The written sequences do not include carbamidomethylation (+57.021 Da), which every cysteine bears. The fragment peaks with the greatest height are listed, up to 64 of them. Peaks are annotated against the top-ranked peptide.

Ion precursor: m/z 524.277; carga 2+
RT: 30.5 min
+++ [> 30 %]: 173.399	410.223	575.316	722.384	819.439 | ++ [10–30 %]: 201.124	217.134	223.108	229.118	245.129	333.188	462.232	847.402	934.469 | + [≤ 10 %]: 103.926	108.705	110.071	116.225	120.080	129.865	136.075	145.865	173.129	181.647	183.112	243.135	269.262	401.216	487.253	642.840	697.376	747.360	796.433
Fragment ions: 333.188 y3; 462.232 y4; 575.316 y5; 722.384 y6; 819.439 y7; 410.223 y7^2+; 934.469 y8; 229.118 b2; 223.108 y4-NH3^2+; 401.216 y7-H2O^2+; 201.124 a2; 217.134 internal-PF-CO; 243.135 internal-LE; 245.129 internal-PF; 487.253 internal-PFLE; 120.080 imm F
Call: IDPFLEASR (very high, 99%)
Modified residues: none
Monoisotopic mass: 1046.5397 Da
Bonds covered: 6 of 8
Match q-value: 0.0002
Protein match: 8-oxoguanine deaminase (FEAC_12620, A0A0D8FUH7)
Precursor neutral mass: 1046.539 Da

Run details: The specimen is from Ferrimicrobium acidiphilum DSM 19497. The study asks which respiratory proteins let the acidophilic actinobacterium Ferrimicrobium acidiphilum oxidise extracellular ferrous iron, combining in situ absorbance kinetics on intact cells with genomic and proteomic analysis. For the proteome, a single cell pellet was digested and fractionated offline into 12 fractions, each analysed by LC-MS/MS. Sample conditions: run type: fraction series; strain: DSM 19497; material: cells; fraction: basic reverse phase fraction 07. The protease used was trypsin. Mass spectrometer Orbitrap Fusion, fragmentation HCD.